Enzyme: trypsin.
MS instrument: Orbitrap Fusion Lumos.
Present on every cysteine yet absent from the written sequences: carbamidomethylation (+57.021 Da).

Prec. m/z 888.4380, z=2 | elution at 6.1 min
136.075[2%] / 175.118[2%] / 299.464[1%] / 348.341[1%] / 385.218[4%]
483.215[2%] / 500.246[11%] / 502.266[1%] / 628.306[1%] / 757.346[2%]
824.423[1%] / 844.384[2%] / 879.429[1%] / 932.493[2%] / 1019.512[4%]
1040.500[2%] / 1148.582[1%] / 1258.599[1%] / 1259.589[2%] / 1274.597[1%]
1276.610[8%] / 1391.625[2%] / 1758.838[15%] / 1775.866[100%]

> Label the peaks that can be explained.
175.118 -> y1, 502.266 -> y4, 932.493 -> y8, 1019.512 -> y9, 1148.582 -> y10, 1276.610 -> y11, 385.218 -> b3, 500.246 -> b4, 628.306 -> b5, 757.346 -> b6, 844.384 -> b7, 1040.500 -> b9, 1274.597 -> b11, 1258.599 -> y11-H2O, 1259.589 -> y11-NH3, 483.215 -> b4-NH3, 879.429 -> prec-H2O²⁺, 1775.866 -> prec, 136.075 -> imm Y

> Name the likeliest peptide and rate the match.
RLDDQESPVYAAQQR
How sure: 99%
Other candidates: none close

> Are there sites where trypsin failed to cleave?
1, C-terminal to R1.

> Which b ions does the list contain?
b3, b4, b5, b6, b7, b9 and b11.

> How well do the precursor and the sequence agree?
The calculated m/z comes out at 888.4372, for an error of +0.9 ppm.

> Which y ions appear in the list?
y1, y4, y8, y9, y10 and y11.